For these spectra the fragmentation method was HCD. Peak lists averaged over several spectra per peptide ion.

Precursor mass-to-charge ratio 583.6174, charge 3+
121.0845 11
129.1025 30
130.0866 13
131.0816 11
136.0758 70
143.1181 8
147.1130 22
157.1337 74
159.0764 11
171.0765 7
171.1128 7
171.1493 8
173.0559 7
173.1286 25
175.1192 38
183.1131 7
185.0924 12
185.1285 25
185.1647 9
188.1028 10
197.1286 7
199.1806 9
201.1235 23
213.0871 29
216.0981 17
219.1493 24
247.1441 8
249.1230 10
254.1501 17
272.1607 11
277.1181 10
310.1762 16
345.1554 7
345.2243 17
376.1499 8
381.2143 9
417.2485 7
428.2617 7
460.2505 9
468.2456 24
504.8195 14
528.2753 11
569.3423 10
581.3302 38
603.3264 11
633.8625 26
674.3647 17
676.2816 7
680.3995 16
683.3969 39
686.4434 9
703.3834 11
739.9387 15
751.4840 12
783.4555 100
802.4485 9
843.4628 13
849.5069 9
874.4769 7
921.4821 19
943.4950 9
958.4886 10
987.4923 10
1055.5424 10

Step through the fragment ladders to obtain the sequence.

The precursor's neutral mass is 1747.830 Da, given m/z 583.6174 and charge 3+.

The y ladder begins at 19.018 (water plus a proton) and is read from the C-terminus:
y1 147.1130: +128.0952 = K
y2 310.1762: +163.0632 = Y
y3 381.2143: +71.0381 = A
y4 468.2456: +87.0313 = S
y5 581.3302: +113.0846 = L/I
y6 680.3995: +99.0693 = V
y7 843.4628: +163.0633 = Y
y8 958.4886: +115.0258 = D
y9 1055.5424: +97.0538 = P
From the end of the y ladder to the whole peptide (MH+): 693.30 = a gap of unknown composition

From these steps alone: <gap 693.30>PDYVLSAYK. L is written for L/I.

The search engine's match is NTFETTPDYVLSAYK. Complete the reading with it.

693.30: NTFETT, 693.297 by calculation
Peptide mass: 1747.830 Da (calculated).

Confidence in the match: high
Identified fragments: 129.10 is y1-H2O+ | 130.09 is y1-NH3+ | 136.08 is imm. Y | 147.11 is y1+ | 188.10 is a2+ | 216.10 is b2+ | 254.15 is int(LSA-H2O) | 272.16 is int(LSA) | 310.18 is y2+ | 345.16 is b3-H2O+ | 376.15 is int(PDY) | 381.21 is y3+ | 468.25 is y4+ | 528.28 is y9++ | 581.33 is y5+ | 680.40 is y6+ | 843.46 is y7+ | 958.49 is y8+ | 1055.54 is y9+